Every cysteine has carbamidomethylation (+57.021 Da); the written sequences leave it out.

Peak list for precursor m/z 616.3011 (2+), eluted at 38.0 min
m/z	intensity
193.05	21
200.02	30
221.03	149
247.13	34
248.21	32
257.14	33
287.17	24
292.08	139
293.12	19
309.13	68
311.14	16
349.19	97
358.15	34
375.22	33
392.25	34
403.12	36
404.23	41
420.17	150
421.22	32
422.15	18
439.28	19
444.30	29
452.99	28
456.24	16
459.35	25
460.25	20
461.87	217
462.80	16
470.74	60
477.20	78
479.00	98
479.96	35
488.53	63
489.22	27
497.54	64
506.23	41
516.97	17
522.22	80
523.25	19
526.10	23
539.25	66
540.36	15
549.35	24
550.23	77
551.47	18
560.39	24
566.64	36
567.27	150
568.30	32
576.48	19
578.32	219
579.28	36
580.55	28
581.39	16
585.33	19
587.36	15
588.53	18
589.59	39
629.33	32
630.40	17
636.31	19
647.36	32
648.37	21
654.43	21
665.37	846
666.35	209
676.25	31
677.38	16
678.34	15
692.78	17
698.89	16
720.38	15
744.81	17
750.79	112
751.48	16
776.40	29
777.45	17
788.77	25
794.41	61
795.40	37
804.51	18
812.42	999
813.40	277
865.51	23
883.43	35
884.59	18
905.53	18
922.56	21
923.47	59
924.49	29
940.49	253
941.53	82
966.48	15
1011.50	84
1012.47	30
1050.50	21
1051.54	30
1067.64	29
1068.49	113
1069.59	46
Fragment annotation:
m/z 349.19: y3 +TTK
m/z 477.20: y4 +Q
m/z 578.32: y5 +T
m/z 665.37: y6 +S
m/z 812.42: y7 +F
m/z 940.49: y8 +Q
m/z 470.74: y8^2+
m/z 1011.50: y9 +A
m/z 506.23: y9^2+
m/z 1068.49: y10 +G
m/z 221.03: b2 +YG
m/z 292.08: b3 +A
m/z 420.17: b4 +Q
m/z 567.27: b5 +F
m/z 883.43: b8 +STQ
m/z 560.39: y5-H2O
m/z 647.36: y6-H2O
m/z 794.41: y7-H2O
m/z 923.47: y8-NH3
m/z 461.87: y8-H2O^2+
m/z 1050.50: y10-H2O
m/z 1051.54: y10-NH3
m/z 403.12: b4-NH3
m/z 550.23: b5-NH3
m/z 193.05: a2
m/z 392.25: a4
m/z 539.25: a5
m/z 421.22: b4 isotope
m/z 568.30: b5 isotope
m/z 579.28: y5 isotope
m/z 666.35: y6 isotope
m/z 813.40: y7 isotope
m/z 884.59: b8 isotope
m/z 924.49: y8-NH3 isotope
m/z 941.53: y8 isotope
m/z 1012.47: y9 isotope
m/z 1069.59: y10 isotope
Suggested sequence: YGAQFSTQTTK
Probability correct: 0.99
PTMs: none
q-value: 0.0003
Protein match: RAP domain-containing protein (mhp067, Q601Y4)
Protein positions: 1241-1251
Organism: Mesomycoplasma hyopneumoniae

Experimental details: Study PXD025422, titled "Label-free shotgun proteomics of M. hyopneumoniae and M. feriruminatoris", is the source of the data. The study's record names Mesomycoplasma hyopneumoniae 232 and Mycoplasma feriruminatoris. Sample details: strain: 232; material: cells; medium: Hayflick medium without glucose with 0.5% sodium pyruvate; time: 48 h growth. Protease used: trypsin. MS/MS on LTQ Orbitrap Velos, fragmentation by CID. MS2 resolution: low (0.5 m/z tolerance).